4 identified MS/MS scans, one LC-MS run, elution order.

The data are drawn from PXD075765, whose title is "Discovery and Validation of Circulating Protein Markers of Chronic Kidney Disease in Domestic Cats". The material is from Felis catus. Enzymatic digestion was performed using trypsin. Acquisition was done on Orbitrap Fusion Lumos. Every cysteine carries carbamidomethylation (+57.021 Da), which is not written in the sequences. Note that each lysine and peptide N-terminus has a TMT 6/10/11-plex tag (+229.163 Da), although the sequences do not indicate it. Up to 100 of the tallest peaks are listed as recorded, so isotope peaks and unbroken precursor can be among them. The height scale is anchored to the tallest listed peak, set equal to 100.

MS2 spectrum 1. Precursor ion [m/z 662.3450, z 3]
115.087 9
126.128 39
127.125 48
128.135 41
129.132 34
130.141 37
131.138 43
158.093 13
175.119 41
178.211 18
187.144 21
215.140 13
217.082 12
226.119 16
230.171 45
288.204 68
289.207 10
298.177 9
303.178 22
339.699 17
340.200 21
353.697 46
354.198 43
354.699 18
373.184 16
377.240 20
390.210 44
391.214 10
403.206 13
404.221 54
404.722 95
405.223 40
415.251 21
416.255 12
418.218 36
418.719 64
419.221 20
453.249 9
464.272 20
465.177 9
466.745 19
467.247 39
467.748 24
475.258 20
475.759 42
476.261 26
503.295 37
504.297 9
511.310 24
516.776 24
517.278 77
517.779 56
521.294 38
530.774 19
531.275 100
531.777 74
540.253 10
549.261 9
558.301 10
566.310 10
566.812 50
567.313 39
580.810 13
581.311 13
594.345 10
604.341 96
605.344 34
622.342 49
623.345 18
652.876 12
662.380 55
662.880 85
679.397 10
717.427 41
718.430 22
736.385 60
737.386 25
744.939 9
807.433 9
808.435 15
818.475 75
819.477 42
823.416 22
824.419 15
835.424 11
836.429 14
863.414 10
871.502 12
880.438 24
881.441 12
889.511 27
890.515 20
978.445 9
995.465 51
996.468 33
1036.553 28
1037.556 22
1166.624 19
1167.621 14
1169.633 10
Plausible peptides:
* FSGTNSGN(+0.98)TATLTISGAR (0.99)
Modified residues: deamidation on N8
Molecular formula: C80[13C]4H138N23[15N]O31
Explained intensity: 43%
Annotated peaks: reporter ion (126.13); reporter ion (127.13); reporter ion (128.14); reporter ion (129.13); reporter ion (130.14); reporter ion (131.14); y1-NH3 (158.09); y1 (175.12); intact tag (230.17); y3 (303.18); y4-NH3 (373.18); b1 (377.24); y4 (390.21); y4 13C (391.21); b2 (464.27); y5 (503.30); y5 13C (504.30); b3 (521.29); a4 (594.35); y6 (604.34); y6 13C (605.34); b4 (622.34); b4 13C (623.35); y7 (717.43); y7 13C (718.43); b5 (736.39); b5 13C (737.39); y8 (818.48); y8 13C (819.48); b6 (823.42); b6 13C (824.42); b7-NH3 (863.41); y9-H2O (871.50); b7 (880.44); b7 13C (881.44); y9 (889.51); y9 13C (890.52); b8-NH3 (978.45); b8 (995.47); b8 13C (996.47)

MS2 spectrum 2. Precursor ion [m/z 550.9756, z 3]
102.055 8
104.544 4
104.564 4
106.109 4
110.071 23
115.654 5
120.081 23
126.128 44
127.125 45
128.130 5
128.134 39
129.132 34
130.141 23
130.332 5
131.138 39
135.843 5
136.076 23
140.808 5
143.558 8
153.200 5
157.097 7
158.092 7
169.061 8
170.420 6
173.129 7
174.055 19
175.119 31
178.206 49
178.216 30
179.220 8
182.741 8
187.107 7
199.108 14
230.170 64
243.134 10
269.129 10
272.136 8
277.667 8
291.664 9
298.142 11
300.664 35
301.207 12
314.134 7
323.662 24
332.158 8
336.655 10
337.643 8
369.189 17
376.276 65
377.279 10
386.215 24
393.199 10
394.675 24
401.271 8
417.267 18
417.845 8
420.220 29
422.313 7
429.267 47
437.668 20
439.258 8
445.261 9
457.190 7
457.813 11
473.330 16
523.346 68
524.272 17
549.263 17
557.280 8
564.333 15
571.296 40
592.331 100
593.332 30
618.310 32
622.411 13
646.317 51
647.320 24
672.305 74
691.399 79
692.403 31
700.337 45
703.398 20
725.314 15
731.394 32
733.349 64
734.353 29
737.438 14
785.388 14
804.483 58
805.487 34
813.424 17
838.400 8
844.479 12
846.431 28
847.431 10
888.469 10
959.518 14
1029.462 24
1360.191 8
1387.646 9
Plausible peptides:
* AQYVLISPEASSR with an M+1 precursor (0.99)
Modified residues: only the fixed ones
Molecular formula: C70[13C]4H121N18[15N]O23
Explained intensity: 50%
Source protein: Phosphatidylinositol-glycan-specific phospholipase D (GPLD1, A0ABI7ZE68)
Protein positions: 786-798
Annotated peaks: E immonium (102.06); reporter ion (126.13); reporter ion (127.13); reporter ion (128.13); reporter ion (128.13); reporter ion (129.13); reporter ion (130.14); reporter ion (131.14); Y immonium (136.08); y1-NH3 (158.09); y1 (175.12); intact tag (230.17); internal PEA (298.14); b1 (301.21); internal SPE (314.13); y6^2+ (323.66); y3-NH3 (332.16); a2 (401.27); y4 (420.22); b2 (429.27); y5 (549.26); a3 (564.33); b3 (592.33); b3 13C (593.33); y6 (646.32); y6 13C (647.32); b4 (691.40); b4 13C (692.40); y7 (733.35); y7 13C (734.35); b5 (804.48); b5 13C (805.49); y8 (846.43); y8 13C (847.43); y9 (959.52)

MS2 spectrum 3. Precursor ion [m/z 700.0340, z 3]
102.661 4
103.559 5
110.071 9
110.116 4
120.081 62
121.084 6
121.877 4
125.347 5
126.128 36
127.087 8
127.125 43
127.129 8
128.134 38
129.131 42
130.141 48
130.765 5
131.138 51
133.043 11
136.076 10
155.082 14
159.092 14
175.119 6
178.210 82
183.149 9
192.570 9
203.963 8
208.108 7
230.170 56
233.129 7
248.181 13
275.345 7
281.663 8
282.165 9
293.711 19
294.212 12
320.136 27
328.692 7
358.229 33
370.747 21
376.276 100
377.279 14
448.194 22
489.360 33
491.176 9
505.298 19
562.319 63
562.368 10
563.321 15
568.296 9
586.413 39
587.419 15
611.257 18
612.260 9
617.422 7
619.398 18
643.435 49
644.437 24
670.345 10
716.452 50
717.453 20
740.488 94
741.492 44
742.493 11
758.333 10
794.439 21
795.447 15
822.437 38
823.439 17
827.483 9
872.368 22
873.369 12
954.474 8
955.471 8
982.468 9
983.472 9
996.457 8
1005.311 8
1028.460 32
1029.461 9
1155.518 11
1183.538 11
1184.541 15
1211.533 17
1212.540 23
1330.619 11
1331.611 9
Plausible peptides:
* QFGPYCGN(+0.98)GFPGPLK (0.90)
Modified residues: deamidation on N8
Molecular formula: C92[13C]8H146N20[15N]2O25S
Explained intensity: 68%
Source protein: Complement C1s (C1S, A0ABI7YR20)
Protein positions: 252-266
Annotated peaks: F immonium (120.08); F immonium 13C (121.08); reporter ion (126.13); internal GP-CO (127.09); reporter ion (127.13); reporter ion (127.13); reporter ion (128.13); reporter ion (129.13); reporter ion (130.14); reporter ion (131.14); C(cam) immonium (133.04); Y immonium (136.08); internal GP (155.08); intact tag (230.17); y3^2+ (293.71); y3^2+ 13C (294.21); b1 (358.23); y5^2+ (370.75); y1 (376.28); y1 13C (377.28); y2 (489.36); b2 (505.30); b3 (562.32); b3 13C (563.32); y3 (586.41); y3 13C (587.42); y4 (643.44); y4 13C (644.44); y5 (740.49); y5 13C (741.49); y5 13C2 (742.49); a5 (794.44); a5 13C (795.45); b5 (822.44); b5 13C (823.44); a6 (954.47); a6 13C (955.47); b6 (982.47); b6 13C (983.47); a9 (1183.54); a9 13C (1184.54); b9 (1211.53); b9 13C (1212.54)

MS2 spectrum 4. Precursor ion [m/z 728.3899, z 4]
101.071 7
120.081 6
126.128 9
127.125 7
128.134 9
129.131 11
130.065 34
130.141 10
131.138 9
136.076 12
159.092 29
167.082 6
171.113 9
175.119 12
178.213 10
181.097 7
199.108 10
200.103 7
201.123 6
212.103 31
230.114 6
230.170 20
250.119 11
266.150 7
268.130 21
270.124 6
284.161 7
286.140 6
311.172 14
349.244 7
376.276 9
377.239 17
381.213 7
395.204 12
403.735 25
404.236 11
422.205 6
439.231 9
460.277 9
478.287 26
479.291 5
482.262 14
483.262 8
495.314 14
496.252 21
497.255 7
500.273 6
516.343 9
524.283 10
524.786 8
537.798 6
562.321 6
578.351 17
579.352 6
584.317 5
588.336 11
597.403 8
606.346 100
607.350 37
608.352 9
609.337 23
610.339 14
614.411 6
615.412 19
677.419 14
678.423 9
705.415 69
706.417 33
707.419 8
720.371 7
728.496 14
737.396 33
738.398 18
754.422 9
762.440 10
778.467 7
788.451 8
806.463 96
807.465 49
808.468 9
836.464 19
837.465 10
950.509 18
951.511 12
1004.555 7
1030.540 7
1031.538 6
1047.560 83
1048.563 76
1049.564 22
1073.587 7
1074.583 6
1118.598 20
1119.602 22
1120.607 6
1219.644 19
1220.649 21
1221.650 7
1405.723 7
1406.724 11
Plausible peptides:
* FTQVTPTSLTAQWTAPNVQLTGYR with an M+1 precursor (0.95)
Modified residues: only the fixed ones
Molecular formula: C129[13C]4H206N33[15N]O39
Explained intensity: 84%
Source protein: Fibronectin (FN1, A0ABI7ZUC0)
Protein positions: 1821-1844
Annotated peaks: Q immonium (101.07); F immonium (120.08); reporter ion (126.13); reporter ion (127.13); reporter ion (128.13); reporter ion (129.13); reporter ion (130.14); reporter ion (131.14); Y immonium (136.08); W immonium (159.09); internal TP-CO (171.11); y1 (175.12); internal TP-H2O (181.10); internal TP (199.11); internal AQ (200.10); internal VT (201.12); internal PN (212.10); internal TQ (230.11); intact tag (230.17); internal PTS-H2O (268.13); internal PTS (286.14); internal PNV (311.17); a1 (349.24); b1 (377.24); y3 (395.20); internal PNVQ (439.23); b2-H2O (460.28); b2 (478.29); b2 13C (479.29); y4 (496.25); y4 13C (497.26); internal PTSLT (500.27); y9^2+ (524.28); y9^2+ 13C (524.79); a3 (578.35); a3 13C (579.35); b3-H2O (588.34); b3 (606.35); b3 13C (607.35); b3 13C2 (608.35); y5 (609.34); y5 13C (610.34); a4 (677.42); a4 13C (678.42); b4 (705.42); b4 13C (706.42); b4 13C2 (707.42); y6-NH3 (720.37); y6 (737.40); y6 13C (738.40); a5 (778.47); b5-H2O (788.45); b5 (806.46); b5 13C (807.47); b5 13C2 (808.47); y7 (836.46); y7 13C (837.47); y8 (950.51); y8 13C (951.51); b7 (1004.56); y9-NH3 (1030.54); y9-NH3 13C (1031.54); y9 (1047.56); y9 13C (1048.56); y9 13C2 (1049.56); b8-H2O (1073.59); b8-H2O 13C (1074.58); y10 (1118.60); y10 13C (1119.60); y10 13C2 (1120.61); y11 (1219.64); y11 13C (1220.65); y11 13C2 (1221.65); y12 (1405.72); y12 13C (1406.72)